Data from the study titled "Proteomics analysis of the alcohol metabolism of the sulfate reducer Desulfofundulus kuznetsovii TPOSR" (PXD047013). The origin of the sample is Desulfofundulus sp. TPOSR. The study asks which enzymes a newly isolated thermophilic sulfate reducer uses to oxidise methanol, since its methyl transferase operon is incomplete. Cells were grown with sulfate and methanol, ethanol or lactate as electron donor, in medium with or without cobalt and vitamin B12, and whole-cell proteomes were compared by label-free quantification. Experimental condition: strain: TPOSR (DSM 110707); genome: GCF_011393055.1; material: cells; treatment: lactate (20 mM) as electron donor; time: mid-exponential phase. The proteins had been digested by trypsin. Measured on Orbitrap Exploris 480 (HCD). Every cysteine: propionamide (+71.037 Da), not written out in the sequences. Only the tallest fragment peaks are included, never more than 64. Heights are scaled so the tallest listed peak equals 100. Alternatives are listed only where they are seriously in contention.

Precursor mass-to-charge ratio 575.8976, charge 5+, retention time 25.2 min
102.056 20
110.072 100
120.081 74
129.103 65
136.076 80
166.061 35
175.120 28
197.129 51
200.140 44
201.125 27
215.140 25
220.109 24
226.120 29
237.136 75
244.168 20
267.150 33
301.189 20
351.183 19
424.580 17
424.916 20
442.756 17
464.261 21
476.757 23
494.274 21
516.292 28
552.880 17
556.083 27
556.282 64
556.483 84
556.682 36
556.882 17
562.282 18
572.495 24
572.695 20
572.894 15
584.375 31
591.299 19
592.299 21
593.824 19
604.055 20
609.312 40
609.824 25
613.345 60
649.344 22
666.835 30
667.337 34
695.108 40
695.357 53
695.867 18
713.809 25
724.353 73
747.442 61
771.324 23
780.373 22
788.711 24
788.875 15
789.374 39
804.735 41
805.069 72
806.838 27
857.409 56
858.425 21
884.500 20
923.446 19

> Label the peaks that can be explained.
y2 244.168, y3 301.189, y6 584.375, y7 747.442, y8 884.500, y8^2 442.756, y9^2 516.292, y11^2 609.312, y12^2 666.835, y13^2 724.353, y14^2 788.875, y21^3 804.735, y24^5 556.083, b2 237.136, b3 351.183, b4 464.261, b10^2 593.824, b15^2 858.425, y1-H2O 129.103, precursor-NH3^5 572.495, immonium E 102.056, immonium H 110.072, immonium F 120.081, immonium Y 136.076, y24^5 M+1 556.282, y24^5 M+2 556.483, y24^5 M+3 556.682, precursor-NH3^5 M+1 572.695, precursor-NH3^5 M+2 572.894, y12^2 M+1 667.337, y21^3 M+1 805.069

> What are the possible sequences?
VHNLPERPKDIEDDGEFHYAVLGPK (0.99)